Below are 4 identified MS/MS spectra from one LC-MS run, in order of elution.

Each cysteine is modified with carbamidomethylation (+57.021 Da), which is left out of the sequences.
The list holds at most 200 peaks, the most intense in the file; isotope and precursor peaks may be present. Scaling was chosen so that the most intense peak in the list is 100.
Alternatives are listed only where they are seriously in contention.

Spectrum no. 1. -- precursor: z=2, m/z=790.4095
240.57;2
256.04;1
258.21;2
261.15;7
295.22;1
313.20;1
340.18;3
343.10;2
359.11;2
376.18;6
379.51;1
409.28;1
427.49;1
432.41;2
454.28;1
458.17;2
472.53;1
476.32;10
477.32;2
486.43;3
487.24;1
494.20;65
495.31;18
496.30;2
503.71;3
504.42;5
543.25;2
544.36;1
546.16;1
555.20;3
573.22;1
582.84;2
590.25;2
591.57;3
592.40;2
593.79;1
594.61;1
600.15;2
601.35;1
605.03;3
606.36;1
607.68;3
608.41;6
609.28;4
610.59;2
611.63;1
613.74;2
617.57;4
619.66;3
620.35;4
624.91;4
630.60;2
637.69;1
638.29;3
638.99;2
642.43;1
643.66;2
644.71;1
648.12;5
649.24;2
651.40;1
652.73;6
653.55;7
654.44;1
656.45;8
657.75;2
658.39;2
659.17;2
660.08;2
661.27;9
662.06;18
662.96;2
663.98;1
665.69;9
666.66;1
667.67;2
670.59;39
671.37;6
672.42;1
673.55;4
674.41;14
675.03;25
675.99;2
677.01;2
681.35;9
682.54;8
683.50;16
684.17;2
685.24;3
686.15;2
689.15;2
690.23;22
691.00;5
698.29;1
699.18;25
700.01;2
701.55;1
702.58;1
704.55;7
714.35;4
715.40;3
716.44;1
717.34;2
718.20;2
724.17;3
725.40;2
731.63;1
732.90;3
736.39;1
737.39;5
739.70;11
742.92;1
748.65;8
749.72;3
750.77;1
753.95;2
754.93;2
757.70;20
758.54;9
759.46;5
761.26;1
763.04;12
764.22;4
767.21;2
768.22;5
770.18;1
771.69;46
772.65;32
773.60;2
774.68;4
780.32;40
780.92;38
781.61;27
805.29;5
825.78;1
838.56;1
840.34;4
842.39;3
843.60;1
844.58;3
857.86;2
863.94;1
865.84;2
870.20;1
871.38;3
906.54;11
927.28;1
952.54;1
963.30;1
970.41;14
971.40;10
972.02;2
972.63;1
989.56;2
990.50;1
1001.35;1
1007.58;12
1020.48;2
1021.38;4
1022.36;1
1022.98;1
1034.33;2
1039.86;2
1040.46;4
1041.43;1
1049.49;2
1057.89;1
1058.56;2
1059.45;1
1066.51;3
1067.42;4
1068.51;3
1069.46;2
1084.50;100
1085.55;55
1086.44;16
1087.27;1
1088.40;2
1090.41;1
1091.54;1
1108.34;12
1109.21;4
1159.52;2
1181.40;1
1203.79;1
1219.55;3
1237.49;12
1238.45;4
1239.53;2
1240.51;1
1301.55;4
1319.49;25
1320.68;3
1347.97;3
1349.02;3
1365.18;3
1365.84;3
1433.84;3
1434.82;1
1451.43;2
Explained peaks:
y2 261.15
b3 343.10
y3-NH3 359.11
y3 376.18
b5-H2O 555.20
b6 674.41
y12 2+ 683.50
y13 2+ 739.70
parent-H2O 2+ 780.92
y8 906.54
y9-H2O 989.56
y9-H2O 13C 990.50
y9 1007.58
y10 1108.34
y10 13C 1109.21
y11-H2O 1219.55
y11 1237.49
y11 13C 1238.45
b12-H2O 1301.55
b12 1319.49
b12 13C 1320.68
Potential peptides:
1. TIQETTTTSIKDNK, probability 99%
Modified residues: none

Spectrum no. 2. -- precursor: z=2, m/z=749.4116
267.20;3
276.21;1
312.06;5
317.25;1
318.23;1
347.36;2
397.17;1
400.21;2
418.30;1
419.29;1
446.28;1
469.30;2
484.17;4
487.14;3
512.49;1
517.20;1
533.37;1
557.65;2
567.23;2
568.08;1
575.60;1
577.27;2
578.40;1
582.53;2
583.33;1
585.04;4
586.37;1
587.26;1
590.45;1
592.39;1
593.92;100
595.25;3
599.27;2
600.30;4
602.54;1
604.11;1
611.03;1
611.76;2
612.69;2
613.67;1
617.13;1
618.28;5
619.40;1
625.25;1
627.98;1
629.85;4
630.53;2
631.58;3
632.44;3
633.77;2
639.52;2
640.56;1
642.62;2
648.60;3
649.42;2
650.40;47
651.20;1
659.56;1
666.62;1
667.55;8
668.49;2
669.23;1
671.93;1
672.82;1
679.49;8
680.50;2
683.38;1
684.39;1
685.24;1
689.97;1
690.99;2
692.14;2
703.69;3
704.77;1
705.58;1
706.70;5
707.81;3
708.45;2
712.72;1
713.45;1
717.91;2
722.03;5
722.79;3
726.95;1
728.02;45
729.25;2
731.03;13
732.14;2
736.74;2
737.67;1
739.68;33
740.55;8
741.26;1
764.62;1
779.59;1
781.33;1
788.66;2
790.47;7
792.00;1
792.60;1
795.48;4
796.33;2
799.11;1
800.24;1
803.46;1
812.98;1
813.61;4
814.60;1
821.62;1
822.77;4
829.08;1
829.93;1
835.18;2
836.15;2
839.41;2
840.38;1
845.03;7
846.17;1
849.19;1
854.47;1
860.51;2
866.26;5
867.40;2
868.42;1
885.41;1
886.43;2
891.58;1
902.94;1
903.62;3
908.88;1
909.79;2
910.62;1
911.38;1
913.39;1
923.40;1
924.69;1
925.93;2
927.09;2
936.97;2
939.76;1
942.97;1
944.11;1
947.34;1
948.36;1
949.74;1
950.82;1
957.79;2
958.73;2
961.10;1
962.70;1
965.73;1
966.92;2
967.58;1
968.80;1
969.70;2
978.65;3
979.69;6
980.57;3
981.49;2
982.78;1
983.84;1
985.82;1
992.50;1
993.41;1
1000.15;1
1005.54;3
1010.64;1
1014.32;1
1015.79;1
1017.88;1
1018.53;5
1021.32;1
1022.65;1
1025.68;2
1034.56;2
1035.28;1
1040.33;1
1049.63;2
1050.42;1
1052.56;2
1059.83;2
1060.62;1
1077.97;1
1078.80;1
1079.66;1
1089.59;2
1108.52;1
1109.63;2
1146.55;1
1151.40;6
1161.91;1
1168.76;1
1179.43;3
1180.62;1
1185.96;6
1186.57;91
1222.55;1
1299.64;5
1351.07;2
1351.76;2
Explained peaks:
b3 312.06
y3 347.36
b6-H2O 577.27
b6-H2O 13C 578.40
y11 2+ 593.92
b6 595.25
y12 2+ 650.40
y7 790.47
b8 795.48
b8 13C 796.33
y9 1018.53
b10 1052.56
y10 1089.59
y11 1186.57
y12 1299.64
b13 1351.76
Potential peptides:
1. VVIPADLSQEVAEK, probability 99%
Modified residues: none

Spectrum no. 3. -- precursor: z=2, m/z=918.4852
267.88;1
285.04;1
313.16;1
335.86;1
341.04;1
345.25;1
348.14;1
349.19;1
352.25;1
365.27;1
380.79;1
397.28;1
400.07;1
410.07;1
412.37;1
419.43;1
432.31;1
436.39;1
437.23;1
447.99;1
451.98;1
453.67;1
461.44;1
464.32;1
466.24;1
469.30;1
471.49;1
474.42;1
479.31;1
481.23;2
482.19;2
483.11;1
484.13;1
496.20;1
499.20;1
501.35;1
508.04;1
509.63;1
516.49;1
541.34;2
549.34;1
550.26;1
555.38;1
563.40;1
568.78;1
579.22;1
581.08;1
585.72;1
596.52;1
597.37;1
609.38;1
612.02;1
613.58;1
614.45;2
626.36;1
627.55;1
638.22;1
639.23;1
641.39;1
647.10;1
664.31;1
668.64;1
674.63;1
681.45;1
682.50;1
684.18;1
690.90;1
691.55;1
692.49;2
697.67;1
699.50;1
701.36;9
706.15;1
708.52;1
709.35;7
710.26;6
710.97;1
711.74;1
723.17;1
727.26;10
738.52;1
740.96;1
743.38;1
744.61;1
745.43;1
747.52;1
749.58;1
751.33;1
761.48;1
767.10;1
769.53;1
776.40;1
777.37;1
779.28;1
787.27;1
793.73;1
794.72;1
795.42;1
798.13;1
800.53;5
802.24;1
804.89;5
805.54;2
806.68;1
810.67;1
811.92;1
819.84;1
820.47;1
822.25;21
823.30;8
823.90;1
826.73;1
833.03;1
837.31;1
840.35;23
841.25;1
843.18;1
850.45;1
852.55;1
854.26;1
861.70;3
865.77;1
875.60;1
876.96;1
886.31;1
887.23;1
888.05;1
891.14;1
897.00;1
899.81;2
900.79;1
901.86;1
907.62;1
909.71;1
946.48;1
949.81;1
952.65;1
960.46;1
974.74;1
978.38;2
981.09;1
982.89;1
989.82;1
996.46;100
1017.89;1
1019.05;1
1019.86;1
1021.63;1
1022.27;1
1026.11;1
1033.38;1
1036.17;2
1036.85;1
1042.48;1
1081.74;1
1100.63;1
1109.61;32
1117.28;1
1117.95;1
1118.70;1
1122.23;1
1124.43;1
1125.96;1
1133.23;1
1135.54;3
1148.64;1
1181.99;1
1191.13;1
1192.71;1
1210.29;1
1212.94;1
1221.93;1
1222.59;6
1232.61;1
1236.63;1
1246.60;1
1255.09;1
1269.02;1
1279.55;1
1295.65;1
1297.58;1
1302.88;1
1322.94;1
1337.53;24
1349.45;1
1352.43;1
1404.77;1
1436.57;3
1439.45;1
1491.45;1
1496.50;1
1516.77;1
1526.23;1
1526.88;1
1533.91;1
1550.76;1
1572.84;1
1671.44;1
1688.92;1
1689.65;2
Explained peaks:
b5-NH3 482.19
b5-NH3 13C 483.11
y5 541.34
y6 701.36
b7-H2O 709.35
b7 727.26
y7 800.53
b8-H2O 822.25
b8 840.35
b8 13C 841.25
y9 996.46
y10 1109.61
b11 1135.54
y11 1222.59
y12 1337.53
y13 1436.57
Potential peptides:
1. ATLNVDIIPVVCGSSYK, probability 99%
Modified residues: only the fixed ones

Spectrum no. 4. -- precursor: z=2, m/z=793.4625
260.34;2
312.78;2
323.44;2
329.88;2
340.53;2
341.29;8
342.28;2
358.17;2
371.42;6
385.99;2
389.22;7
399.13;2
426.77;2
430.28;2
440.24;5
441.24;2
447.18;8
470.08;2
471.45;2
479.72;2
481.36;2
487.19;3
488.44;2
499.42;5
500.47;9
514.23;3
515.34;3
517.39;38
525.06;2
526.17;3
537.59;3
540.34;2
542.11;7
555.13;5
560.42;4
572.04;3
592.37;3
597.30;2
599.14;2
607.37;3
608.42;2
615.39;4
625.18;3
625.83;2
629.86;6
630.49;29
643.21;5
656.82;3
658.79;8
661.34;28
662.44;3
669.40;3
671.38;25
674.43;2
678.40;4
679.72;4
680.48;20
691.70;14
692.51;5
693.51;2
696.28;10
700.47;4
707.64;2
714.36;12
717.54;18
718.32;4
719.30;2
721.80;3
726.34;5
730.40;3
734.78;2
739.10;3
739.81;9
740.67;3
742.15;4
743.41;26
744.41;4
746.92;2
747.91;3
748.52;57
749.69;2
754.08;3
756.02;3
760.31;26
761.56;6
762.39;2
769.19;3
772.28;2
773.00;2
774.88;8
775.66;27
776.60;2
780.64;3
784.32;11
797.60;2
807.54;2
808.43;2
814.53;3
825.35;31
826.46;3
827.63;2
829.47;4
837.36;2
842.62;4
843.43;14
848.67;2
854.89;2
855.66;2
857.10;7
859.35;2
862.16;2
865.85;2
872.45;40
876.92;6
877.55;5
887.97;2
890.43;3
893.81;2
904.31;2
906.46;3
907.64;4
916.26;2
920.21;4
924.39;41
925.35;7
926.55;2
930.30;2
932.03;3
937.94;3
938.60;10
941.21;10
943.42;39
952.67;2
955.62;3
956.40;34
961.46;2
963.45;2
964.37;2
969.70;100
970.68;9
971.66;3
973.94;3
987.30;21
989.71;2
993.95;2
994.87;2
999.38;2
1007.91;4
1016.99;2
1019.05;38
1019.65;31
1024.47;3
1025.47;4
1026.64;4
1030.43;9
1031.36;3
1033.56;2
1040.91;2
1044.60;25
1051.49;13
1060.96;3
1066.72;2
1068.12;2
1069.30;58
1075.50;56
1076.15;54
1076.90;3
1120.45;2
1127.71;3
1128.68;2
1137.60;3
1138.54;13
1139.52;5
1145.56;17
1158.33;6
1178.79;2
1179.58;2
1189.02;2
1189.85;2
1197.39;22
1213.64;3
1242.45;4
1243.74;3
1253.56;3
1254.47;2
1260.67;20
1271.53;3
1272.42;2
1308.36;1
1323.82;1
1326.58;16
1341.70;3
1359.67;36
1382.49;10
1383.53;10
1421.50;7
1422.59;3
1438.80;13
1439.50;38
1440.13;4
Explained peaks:
y3 389.22
y4 517.39
a6 615.39
y5 630.49
y12-H2O 2+ 671.38
y12 2+ 680.48
b7-H2O 696.28
b7 714.36
y6 743.41
y6 13C 744.41
parent-H2O 2+ 784.32
b8-H2O 825.35
b8-H2O 13C 826.46
b8 843.43
y7 872.45
b9-H2O 938.60
y8 943.42
b9 956.40
y9 1044.60
b10-H2O 1051.49
y10 1145.56
b11-H2O 1179.58
b11 1197.39
y11 1260.67
b12 1326.58
y12-H2O 1341.70
y12 1359.67
b13 1439.50
Potential peptides:
1. LIVDTTAELIQELK, probability 90%
Modified residues: none

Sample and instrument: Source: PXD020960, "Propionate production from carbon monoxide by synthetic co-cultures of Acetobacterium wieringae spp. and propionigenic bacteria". Species in the dataset: Acetobacterium wieringae and Anaerotignum neopropionicum DSM 3847. Cell pellets lysed in SDS buffer with sonication; 60 µg protein run shortly on SDS-PAGE, lane cut into four slices, reduced, alkylated, in-gel trypsin digested, C18 cleanup; nanoLC C18 reversed phase, LTQ-Orbitrap XL positive mode, data-dependent CID MS/MS, label-free quantitation. Conditions of this sample: strain: Acetobacterium wieringae strain JM + Anaerotignum neopropionicum DSM 3847; material: cell pellet; treatment: carbon monoxide with 20 mM acetate; medium: basal medium with 1 mM formate, 0.1 g/L yeast extract, 20 mM acetate, CO/N2/CO2 (50:30:20) headspace; time: day 4; extract: SDS lysate, in-gel trypsin digest; fraction: gel slice 1. The sample was digested using trypsin. Fragmentation = CID. MS2 resolution: low (0.5 m/z tolerance).